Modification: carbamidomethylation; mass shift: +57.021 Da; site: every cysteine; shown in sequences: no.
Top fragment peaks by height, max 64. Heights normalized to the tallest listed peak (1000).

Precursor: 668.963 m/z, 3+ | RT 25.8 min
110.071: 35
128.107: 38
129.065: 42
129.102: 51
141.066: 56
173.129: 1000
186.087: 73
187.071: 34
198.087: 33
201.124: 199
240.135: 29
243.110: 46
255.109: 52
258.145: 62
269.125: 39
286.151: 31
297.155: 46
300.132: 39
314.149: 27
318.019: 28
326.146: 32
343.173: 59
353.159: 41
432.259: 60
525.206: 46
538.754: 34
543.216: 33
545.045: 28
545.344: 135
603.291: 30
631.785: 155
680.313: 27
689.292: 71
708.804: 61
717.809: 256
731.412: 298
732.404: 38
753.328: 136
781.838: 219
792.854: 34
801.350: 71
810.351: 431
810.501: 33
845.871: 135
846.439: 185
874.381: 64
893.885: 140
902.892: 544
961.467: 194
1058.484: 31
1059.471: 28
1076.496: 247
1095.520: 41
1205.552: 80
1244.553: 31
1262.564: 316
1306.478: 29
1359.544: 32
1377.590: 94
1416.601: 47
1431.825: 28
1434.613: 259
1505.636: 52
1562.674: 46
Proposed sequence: SLGGAGGAGDGEDDDGELREK (confidence 0.99)
Monoisotopic mass: 2003.8668 Da; Cleavages seen: 15 of 20; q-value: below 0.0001; Precursor neutral mass: 2003.867 Da
Fragment annotation: 173.13 a2, 902.89 y19^2+, 810.35 y16^2+, 1262.56 y11, 731.41 y6, 1434.61 y13, 717.81 y13^2+, 1076.50 y9, 781.84 y15^2+, 201.12 b2, 961.47 y8, 846.44 y7, 631.79 y11^2+, 893.89 y19-H2O^2+, 753.33 y14^2+, 545.34 y4, 845.87 y17^2+, 1377.59 y12, 186.09 int(GGA), 801.35 y16-H2O^2+, 689.29 y12^2+, 874.38 y18^2+, 258.15 b3, 708.80 y13-H2O^2+, 432.26 y3, 1505.64 y14, 129.10 y1-H2O, 1416.60 y13-H2O, 297.16 b4-H2O, 1562.67 y15, 243.11 int(GGAG), 538.75 y9^2+, 187.07 int(GE), 1244.55 y11-H2O, 286.15 int(RE), 1058.48 y9-H2O, 240.14 b3-H2O, 1059.47 y9-NH3

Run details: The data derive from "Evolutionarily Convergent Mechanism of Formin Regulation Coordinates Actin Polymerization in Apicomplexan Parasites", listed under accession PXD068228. organism=Toxoplasma gondii ME49. Sample details: strain: ME49; extract: in-gel tryptic digest. Protease for the digest: trypsin. Which instrument? Orbitrap Eclipse.